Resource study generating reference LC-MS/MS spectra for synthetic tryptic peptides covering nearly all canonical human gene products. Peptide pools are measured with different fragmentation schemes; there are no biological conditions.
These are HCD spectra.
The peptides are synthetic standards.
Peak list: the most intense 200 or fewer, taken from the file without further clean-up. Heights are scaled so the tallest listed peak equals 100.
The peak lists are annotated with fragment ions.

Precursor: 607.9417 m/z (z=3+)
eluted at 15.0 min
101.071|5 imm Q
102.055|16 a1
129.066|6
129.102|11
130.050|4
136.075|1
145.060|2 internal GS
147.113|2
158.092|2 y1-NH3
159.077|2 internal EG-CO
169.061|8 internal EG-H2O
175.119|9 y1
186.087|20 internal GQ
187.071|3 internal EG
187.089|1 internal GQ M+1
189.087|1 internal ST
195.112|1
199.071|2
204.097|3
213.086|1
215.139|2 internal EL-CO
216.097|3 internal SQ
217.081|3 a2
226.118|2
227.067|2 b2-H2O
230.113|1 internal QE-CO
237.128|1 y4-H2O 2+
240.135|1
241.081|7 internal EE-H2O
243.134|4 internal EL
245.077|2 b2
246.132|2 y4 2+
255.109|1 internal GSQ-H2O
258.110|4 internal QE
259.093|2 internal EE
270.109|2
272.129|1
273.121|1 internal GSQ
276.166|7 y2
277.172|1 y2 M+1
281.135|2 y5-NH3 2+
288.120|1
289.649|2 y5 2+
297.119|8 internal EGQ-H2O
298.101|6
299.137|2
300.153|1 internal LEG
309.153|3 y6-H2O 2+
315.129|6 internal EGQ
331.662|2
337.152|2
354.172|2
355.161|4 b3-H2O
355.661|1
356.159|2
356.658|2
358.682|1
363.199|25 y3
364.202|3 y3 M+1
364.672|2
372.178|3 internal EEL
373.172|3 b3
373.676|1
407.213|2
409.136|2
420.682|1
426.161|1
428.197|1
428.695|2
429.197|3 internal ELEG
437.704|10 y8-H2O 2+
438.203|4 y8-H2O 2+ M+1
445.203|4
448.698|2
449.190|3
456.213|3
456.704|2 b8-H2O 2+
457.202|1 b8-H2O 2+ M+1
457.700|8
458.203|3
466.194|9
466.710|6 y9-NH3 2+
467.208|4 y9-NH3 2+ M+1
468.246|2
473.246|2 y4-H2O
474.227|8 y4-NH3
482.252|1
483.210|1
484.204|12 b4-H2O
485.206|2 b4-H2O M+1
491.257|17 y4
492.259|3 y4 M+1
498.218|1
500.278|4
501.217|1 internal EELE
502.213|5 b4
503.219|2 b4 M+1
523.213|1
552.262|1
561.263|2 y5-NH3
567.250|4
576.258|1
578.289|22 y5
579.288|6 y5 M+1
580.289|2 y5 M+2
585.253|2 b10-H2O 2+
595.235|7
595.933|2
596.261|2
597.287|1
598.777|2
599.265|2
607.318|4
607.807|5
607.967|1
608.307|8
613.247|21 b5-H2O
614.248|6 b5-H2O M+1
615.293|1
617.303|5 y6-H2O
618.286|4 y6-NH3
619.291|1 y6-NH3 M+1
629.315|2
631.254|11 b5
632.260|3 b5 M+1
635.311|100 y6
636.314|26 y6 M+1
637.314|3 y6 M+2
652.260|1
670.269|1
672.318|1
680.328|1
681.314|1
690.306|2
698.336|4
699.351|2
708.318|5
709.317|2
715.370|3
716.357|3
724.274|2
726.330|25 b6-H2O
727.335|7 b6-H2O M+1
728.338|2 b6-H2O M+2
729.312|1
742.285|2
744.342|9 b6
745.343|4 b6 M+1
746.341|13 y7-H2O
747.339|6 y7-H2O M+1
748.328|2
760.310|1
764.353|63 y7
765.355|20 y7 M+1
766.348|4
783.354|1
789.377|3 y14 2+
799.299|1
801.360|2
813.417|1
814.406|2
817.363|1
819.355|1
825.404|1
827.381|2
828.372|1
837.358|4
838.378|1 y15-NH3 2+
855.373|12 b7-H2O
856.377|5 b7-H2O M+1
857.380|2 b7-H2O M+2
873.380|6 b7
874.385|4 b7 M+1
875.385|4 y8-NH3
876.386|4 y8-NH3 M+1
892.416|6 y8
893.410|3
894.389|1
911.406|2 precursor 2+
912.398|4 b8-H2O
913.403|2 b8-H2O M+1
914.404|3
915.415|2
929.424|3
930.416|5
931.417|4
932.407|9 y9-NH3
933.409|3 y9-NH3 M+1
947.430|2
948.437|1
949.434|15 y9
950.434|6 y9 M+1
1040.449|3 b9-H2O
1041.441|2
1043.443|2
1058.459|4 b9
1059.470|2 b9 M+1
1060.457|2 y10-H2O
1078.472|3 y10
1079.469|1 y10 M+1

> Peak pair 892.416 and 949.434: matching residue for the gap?
The gap comes to 57.018. The residue that fits is glycine (G), residue mass 57.021.

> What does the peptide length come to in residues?
The peptide is 16 residues long.

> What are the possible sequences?
EDKEELEGQEGSQSTR (0.99)

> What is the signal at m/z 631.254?
m/z 631.254 is due to b5, that is, the first 5 residues (EDKEE), charge 1+.